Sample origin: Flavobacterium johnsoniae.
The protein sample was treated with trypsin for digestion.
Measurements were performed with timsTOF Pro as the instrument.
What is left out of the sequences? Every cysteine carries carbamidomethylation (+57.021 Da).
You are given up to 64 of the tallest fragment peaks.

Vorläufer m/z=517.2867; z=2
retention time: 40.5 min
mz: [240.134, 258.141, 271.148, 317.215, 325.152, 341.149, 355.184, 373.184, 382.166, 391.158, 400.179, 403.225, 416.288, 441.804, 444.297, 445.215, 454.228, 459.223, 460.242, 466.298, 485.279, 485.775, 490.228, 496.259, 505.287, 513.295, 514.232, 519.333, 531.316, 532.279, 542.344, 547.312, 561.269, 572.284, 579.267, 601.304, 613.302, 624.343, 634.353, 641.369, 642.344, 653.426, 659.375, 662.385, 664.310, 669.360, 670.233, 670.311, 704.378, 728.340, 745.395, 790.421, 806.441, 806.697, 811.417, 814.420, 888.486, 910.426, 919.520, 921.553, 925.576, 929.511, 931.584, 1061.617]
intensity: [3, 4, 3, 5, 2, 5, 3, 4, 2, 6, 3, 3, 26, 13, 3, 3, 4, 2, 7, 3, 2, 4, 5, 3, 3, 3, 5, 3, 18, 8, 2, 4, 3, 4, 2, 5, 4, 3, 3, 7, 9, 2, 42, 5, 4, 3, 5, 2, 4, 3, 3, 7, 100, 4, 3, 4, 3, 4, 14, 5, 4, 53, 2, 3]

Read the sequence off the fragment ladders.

The precursor ion (m/z 517.2867, charge 2+) has a neutral mass of 1032.559 Da.

For the y series, read from the C-terminus and start from water plus a proton (19.018):
y? 317.215: +298.197 = a stretch of undetermined residues
y? 416.288: +99.073 = V
y? 531.316: +115.028 = D
y? 659.375: +128.059 = Q
y? 806.441: +147.066 = F
y? 919.520: +113.079 = L/I
Beyond the last y ion, up to the whole peptide (MH+): 114.05 = N

So far the sequence reads NLFQDV{298.197}, with masses in place of the unread parts. L stands for leucine or isoleucine, which have the same mass.

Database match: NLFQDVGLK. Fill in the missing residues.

298.197: GLK, 298.200 by calculation
Its calculated mass is 1032.560 Da, and the precursor gives 1032.559.

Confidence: 0.99
Identified fragments: y3 at 317.215, y4 at 416.288, int FQDV at 490.228, y5-H2O at 513.295, y5 at 531.316, y6-H2O at 641.369, y6-NH3 at 642.344, y6 at 659.375, y7 at 806.441, y8 at 919.520